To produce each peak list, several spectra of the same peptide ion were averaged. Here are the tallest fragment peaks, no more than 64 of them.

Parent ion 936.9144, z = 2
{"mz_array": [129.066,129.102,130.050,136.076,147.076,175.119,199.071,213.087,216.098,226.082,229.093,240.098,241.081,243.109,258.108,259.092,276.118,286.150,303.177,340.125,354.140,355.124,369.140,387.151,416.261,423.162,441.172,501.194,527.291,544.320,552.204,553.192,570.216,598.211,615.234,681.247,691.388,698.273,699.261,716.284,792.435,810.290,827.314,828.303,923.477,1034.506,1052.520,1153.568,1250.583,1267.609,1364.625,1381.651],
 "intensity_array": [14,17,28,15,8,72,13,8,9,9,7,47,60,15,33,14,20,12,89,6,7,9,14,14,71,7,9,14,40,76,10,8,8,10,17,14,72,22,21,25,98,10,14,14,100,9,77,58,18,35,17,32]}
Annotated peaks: y7 = 923.477, y6 = 792.435, y2 = 303.177, y8 = 1052.520, y4 = 544.320, y1 = 175.119, y5 = 691.388, y3 = 416.261, y9 = 1153.568, EQ-H2O internal = 240.098, y4-NH3 = 527.291, y10 = 1267.609, EQ internal = 258.108, y11 = 1381.651, y10-NH3 = 1250.583, y11-NH3 = 1364.625, QN internal = 243.109, y2-NH3 = 286.150, y8-H2O = 1034.506, NT internal = 216.098, NN internal = 229.093
Candidate sequences:
  M(+15.99)SEQNNTEMTFQIQR - very strong
Formula: C75H121N23O29S2 | Theoretical neutral mass: 1871.8142 Da | Matched intensity: 68% | Protein: Protein-export protein SecB (secB, P0AG86)

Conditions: Source organism: Escherichia coli. Fragmentation mode: HCD.